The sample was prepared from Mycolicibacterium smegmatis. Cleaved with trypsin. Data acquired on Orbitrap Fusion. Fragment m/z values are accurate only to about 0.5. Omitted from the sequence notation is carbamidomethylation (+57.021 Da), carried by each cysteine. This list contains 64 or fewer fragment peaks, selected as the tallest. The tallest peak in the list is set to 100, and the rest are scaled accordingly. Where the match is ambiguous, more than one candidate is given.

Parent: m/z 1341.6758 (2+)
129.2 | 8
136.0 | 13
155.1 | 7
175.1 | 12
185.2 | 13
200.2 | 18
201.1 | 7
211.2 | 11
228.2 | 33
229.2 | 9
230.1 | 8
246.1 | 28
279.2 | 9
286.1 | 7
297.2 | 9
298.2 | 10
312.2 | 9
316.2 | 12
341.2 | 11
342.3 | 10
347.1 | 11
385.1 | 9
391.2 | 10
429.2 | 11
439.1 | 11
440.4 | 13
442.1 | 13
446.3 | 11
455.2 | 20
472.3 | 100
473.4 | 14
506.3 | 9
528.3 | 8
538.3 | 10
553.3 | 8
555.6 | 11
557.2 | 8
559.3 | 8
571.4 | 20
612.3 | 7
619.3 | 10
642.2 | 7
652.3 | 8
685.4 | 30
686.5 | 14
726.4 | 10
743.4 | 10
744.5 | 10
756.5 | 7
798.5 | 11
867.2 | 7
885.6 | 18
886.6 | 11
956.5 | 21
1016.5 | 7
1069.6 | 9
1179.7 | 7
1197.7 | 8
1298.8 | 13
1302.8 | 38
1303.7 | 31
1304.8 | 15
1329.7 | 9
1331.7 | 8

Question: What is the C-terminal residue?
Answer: R, arginine.

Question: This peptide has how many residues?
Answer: It has 24 residues.

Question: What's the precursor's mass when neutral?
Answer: It is 2681.337 Da, since (m/z − 1.00728) × 2 gives that value.

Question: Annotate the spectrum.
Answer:
472.3,y4
228.2,b2
685.4,y6
246.1,y2
956.5,y9
571.4,y5
455.2,y4-NH3
200.2,a2
885.6,y8
473.4,y4 13C
686.5,y6 13C
136.0,imm. Y
1298.8,y12
175.1,y1
341.2,b3
798.5,y7
211.2,b2-NH3
886.6,y8 13C
619.3,b5
1069.6,y10
1197.7,y11
553.3,y5-H2O
1179.7,y11-H2O

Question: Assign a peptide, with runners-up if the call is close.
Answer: INIDYYGSM[Oxidation]TPITQLASINVPEAR [firm, 99%]